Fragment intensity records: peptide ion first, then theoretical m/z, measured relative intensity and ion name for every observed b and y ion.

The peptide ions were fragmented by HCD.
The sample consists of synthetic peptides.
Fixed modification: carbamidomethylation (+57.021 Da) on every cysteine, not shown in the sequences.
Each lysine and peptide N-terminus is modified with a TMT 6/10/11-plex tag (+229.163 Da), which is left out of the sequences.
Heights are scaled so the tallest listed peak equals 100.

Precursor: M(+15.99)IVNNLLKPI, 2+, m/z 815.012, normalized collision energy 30
[229.155,4] y2,
[377.206,8] b1,
[490.290,5] b2,
[586.413,12] y3,
[589.358,5] b3,
[699.497,7] y4,
[700.939,100] b8(2+),
[703.401,2] b4,
[749.465,2] b9(2+),
[817.444,3] b5,
[926.624,2] y6,
[930.528,3] b6,
[1040.667,5] y7,
[1043.612,4] b7,
[1139.735,4] y8,
[1252.819,2] y9

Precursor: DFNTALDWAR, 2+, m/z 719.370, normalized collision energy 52
[175.119,100] y1,
[246.156,17] y2,
[345.197,82] b1,
[432.235,46] y3,
[492.266,30] b2,
[547.262,3] y4,
[606.308,35] b3,
[707.356,19] b4,
[731.383,2] y6,
[778.393,7] b5,
[832.431,1] y7,
[1006.504,3] b7

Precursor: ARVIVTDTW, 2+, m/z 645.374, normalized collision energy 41
[205.097,29] y1,
[301.207,5] b1,
[306.145,15] y2,
[335.234,13] b4(2+),
[384.768,8] b5(2+),
[435.292,10] b6(2+),
[457.308,18] b2,
[492.806,100] b7(2+),
[543.329,5] b8(2+),
[556.377,6] b3,
[669.461,13] b4,
[768.529,8] b5,
[869.577,5] b6,
[984.604,45] b7,
[1085.652,2] b8

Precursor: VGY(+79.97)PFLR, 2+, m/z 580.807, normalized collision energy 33
[175.119,100] y1,
[288.203,29] y2,
[329.239,33] b1,
[386.260,10] b2,
[435.271,2] y3,
[532.324,28] y4,
[629.290,51] b3,
[726.343,2] b4,
[775.354,3] y5,
[832.375,31] y6,
[873.411,49] b5,
[986.495,29] b6